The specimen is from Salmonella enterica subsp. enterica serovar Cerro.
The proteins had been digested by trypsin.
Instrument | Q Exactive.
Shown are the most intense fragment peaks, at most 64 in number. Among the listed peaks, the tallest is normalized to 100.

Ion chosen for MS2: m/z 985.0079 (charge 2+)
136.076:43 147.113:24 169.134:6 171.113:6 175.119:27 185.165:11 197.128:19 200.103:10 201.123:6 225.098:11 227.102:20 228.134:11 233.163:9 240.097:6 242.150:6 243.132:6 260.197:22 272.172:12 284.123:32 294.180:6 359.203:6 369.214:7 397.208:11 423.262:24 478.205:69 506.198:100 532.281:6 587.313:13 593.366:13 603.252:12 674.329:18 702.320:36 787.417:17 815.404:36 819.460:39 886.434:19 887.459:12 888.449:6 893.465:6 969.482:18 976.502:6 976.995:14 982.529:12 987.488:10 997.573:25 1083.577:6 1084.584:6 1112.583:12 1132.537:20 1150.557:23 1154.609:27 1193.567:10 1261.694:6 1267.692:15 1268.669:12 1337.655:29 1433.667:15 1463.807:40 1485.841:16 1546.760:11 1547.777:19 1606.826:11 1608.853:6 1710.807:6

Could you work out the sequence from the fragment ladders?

Precursor record: m/z 985.0079 | charge 2+ | neutral mass 1968.001 Da.

We read the y series from the C-terminus, starting from water plus a proton (19.018):
y1 147.113: +128.095 = K
y2 260.197: +113.084 = L/I
y3 423.262: +163.065 = Y
y5 593.366: +170.104 = possibly A + V, or G + L/I (order not shown)
y7 819.460: +226.094 = possibly E + P (order not shown)
y8 982.529: +163.069 = Y
y9 1083.577: +101.048 = T
y10 1154.609: +71.032 = A
y11 1267.692: +113.083 = L/I
y13 1463.807: +196.115 = possibly P + V (order not shown)
Between the last y ion and the whole peptide (MH+): 505.20 = a stretch of undetermined residues

Series: b; read from: N-terminus; start: a proton (1.007):
b ion 506.198: +505.191 = a stretch of undetermined residues
b ion 603.252: +97.054 = P
b ion 702.320: +99.068 = V
b ion 815.404: +113.084 = L/I
b ion 886.434: +71.030 = A
b ion 987.488: +101.054 = T
b ion 1150.557: +163.069 = Y
b ion 1433.667: +283.110 = a stretch of undetermined residues
b ion 1546.760: +113.093 = L/I
MH+ minus water minus the last b ion: 404.24 = a stretch of undetermined residues

Given the precursor mass, the b ion at 1433.667 and the y ion at 593.366 break bonds that are 57.02 apart: G

So far the sequence reads [505.191]PVLATY[226.094]GLYLK, with masses in place of the unread parts. I and L are not distinguished.

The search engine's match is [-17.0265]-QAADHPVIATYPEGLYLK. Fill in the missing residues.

Gap 505.191 -> [-17.0265]-QAADH (505.192)
Gap 226.094 -> PE (226.095)
Its calculated mass is 1967.999 Da, and the precursor gives 1968.001.

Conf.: 99%
Ion assignments: 136.076 -> immonium Y, 147.113 -> y1, 169.134 -> int. PV-CO, 171.113 -> int. GL, 197.128 -> int. PV, 227.102 -> int. PE, 260.197 -> y2, 284.123 -> int. PEG, 397.208 -> int. PEGL, 423.262 -> y3, 478.205 -> a5, 506.198 -> b5, 593.366 -> y5, 603.252 -> b6, 674.329 -> a7, 702.320 -> b7, 815.404 -> b8, 819.460 -> y7, 886.434 -> b9, 969.482 -> b10-H2O, 976.502 -> prec-NH3++, 976.995 -> prec-NH3++ isotope, 982.529 -> y8, 987.488 -> b10, 1083.577 -> y9, 1084.584 -> y9 isotope, 1132.537 -> b11-H2O, 1150.557 -> b11, 1154.609 -> y10, 1267.692 -> y11, 1433.667 -> b14, 1463.807 -> y13, 1546.760 -> b15, 1547.777 -> b15 isotope